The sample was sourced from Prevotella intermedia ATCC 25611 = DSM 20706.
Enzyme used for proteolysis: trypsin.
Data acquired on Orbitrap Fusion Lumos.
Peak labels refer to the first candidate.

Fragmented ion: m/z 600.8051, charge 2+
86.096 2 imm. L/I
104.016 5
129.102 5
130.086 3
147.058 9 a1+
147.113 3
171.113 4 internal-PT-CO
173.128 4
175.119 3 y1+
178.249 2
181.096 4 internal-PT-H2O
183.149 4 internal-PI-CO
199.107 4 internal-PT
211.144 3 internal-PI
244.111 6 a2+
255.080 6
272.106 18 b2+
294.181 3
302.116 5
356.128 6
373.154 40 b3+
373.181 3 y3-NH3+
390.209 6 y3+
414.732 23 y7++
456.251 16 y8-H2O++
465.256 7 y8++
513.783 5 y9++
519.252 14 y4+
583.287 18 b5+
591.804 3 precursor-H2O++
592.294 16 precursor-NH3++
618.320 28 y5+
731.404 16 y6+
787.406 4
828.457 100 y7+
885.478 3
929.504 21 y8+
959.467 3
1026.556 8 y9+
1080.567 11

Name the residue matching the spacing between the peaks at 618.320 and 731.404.
The match is leucine or isoleucine (L/I): gap 113.084, residue mass 113.084.

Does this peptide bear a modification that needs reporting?
Yes, the peptide bears propionamide on C1.

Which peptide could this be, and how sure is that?
C[+71.0371]PTPIVENTR
Posterior probability: 0.90

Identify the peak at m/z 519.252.
The ion y4+ accounts for m/z 519.252: the last 4 residues (ENTR), charge 1+.

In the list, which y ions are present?
y1, y3, y4, y5, y6, y7, y8 and y9.

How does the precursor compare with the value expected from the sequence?
Error -1.0 ppm vs. calculated m/z 600.8057.

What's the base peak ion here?
m/z: 828.457 | Ion: y7+ | Description: the last 7 residues (PIVENTR), charge 1+